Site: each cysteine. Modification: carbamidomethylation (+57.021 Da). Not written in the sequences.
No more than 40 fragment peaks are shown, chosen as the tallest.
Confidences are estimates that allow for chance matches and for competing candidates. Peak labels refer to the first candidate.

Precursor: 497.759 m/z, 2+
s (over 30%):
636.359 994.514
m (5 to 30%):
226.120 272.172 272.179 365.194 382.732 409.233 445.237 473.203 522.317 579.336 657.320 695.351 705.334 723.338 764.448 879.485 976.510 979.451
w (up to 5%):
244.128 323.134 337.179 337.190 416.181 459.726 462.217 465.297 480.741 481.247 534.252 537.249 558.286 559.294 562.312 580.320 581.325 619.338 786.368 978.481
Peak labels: {"y2 +PR": 272.172, "y3 +H": 409.233, "y4 +I": 522.317, "y5 +G": 579.336, "y6 +G": 636.359, "y7 +K": 764.448, "y7(2+)": 382.732, "y8 +D": 879.485, "b4": 416.181, "b5 +G": 473.203, "b7 +IH": 723.338, "y5-17": 562.312, "y6-17": 619.338, "b7-18": 705.334, "a7": 695.351, "precursor": 994.514, "internal GGIH": 365.194}
Sequence: DDKGGIHPR
Reliability: secure
Runners-up: none in contention
PTMs: none; Molecular formula: C41H67N15O14; Intensity explained: 77%; Precursor neutral mass: 993.503 Da; Stretches of unproven order: P8-R9

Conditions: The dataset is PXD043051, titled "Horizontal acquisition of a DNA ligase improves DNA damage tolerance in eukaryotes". Biological source: Adineta vaga. Sample conditions: material: whole animal soluble protein extract. The proteins were cleaved with trypsin. Note that the instrument was timsTOF Pro.